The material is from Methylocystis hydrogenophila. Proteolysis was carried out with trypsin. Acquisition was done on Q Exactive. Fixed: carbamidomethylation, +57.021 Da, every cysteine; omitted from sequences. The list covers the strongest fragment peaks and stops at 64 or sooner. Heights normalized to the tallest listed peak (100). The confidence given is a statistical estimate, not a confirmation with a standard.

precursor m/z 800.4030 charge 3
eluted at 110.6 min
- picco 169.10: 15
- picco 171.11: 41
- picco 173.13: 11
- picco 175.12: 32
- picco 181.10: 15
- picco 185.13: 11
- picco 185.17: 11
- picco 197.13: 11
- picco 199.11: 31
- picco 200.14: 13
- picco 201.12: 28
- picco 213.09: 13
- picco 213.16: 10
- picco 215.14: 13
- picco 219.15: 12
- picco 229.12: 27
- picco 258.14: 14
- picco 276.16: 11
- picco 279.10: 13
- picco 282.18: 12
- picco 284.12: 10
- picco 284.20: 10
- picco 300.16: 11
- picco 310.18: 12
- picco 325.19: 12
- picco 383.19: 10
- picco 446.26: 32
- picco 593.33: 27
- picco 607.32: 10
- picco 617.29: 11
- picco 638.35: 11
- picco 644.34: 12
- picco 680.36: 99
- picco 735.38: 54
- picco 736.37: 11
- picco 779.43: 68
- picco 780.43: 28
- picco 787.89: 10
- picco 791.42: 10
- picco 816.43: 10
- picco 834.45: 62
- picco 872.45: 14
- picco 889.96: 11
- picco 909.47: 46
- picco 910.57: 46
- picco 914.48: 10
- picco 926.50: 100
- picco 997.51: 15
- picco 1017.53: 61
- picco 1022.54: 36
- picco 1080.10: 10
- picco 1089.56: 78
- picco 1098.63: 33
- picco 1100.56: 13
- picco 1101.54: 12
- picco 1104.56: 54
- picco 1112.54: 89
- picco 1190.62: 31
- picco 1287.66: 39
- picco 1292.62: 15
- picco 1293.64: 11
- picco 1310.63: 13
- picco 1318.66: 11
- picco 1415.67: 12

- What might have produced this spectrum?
  KPFSFQVYDPTYFVSFGLEK, 0.99

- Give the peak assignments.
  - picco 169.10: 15 ?
- picco 171.11: 41 internal GL
- picco 173.13: 11 ?
- picco 175.12: 32 ?
- picco 181.10: 15 internal PT-H2O
- picco 185.13: 11 ?
- picco 185.17: 11 ?
- picco 197.13: 11 ?
- picco 199.11: 31 internal PT
- picco 200.14: 13 ?
- picco 201.12: 28 ?
- picco 213.09: 13 internal DP
- picco 213.16: 10 ?
- picco 215.14: 13 ?
- picco 219.15: 12 ?
- picco 229.12: 27 ?
- picco 258.14: 14 y2-H2O
- picco 276.16: 11 y2
- picco 279.10: 13 internal YD
- picco 282.18: 12 ?
- picco 284.12: 10 ?
- picco 284.20: 10 ?
- picco 300.16: 11 internal GLE
- picco 310.18: 12 ?
- picco 325.19: 12 ?
- picco 383.19: 10 ?
- picco 446.26: 32 y4
- picco 593.33: 27 y5
- picco 607.32: 10 b5
- picco 617.29: 11 ?
- picco 638.35: 11 ?
- picco 644.34: 12 y11(2+)
- picco 680.36: 99 y6
- picco 735.38: 54 b6
- picco 736.37: 11 ?
- picco 779.43: 68 y7
- picco 780.43: 28 ?
- picco 787.89: 10 ?
- picco 791.42: 10 ?
- picco 816.43: 10 b7-H2O
- picco 834.45: 62 b7
- picco 872.45: 14 ?
- picco 889.96: 11 ?
- picco 909.47: 46 y8-NH3
- picco 910.57: 46 ?
- picco 914.48: 10 ?
- picco 926.50: 100 y8
- picco 997.51: 15 b8
- picco 1017.53: 61 ?
- picco 1022.54: 36 ?
- picco 1080.10: 10 ?
- picco 1089.56: 78 y9
- picco 1098.63: 33 ?
- picco 1100.56: 13 ?
- picco 1101.54: 12 ?
- picco 1104.56: 54 ?
- picco 1112.54: 89 b9
- picco 1190.62: 31 y10
- picco 1287.66: 39 y11
- picco 1292.62: 15 b11-H2O
- picco 1293.64: 11 ?
- picco 1310.63: 13 b11
- picco 1318.66: 11 ?
- picco 1415.67: 12 ?

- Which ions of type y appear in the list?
  y2, y4, y5, y6, y7, y8, y9, y10 and y11.

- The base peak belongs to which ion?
  Peak at m/z 926.50, assigned y8: the last 8 residues (FVSFGLEK), charge 1+.